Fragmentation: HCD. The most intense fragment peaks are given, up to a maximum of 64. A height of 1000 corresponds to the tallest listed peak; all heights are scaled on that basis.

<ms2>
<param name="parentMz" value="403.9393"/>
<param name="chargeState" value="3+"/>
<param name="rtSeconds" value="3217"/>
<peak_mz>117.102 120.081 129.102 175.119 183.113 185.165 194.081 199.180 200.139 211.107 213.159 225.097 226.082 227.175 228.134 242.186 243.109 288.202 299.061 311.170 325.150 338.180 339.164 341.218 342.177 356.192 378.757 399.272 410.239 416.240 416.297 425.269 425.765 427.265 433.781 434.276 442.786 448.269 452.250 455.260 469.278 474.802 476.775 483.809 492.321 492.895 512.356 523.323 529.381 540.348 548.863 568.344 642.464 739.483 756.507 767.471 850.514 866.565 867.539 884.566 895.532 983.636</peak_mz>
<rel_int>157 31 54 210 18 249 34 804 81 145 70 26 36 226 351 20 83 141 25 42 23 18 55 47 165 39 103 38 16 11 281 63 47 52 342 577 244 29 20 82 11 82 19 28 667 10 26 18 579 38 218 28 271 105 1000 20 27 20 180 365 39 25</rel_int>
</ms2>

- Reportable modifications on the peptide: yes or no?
  None to report.

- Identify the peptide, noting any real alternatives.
  #1 LINQVLLKLR	0.99

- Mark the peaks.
  175.119 y(1), 288.202 y(2), 416.297 y(3), 529.381 y(4), 642.464 y(5), 983.636 y(8), 492.321 y(8)^2+, 548.863 y(9)^2+, 227.175 b(2), 341.218 b(3), 469.278 b(4), 568.344 b(5), 399.272 y(3)-NH3, 200.139 y(3)-NH3^2+, 512.356 y(4)-NH3, 483.809 y(8)-NH3^2+, 540.348 y(9)-NH3^2+, 452.250 b(4)-NH3, 199.180 a(2), 185.165 internal VL-CO, 213.159 internal VL, 228.134 internal IN, 242.186 internal LK, 243.109 internal NQ, 342.177 internal NQV, 356.192 internal INQ, 455.260 internal INQV

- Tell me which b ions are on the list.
  b2, b3, b4 and b5.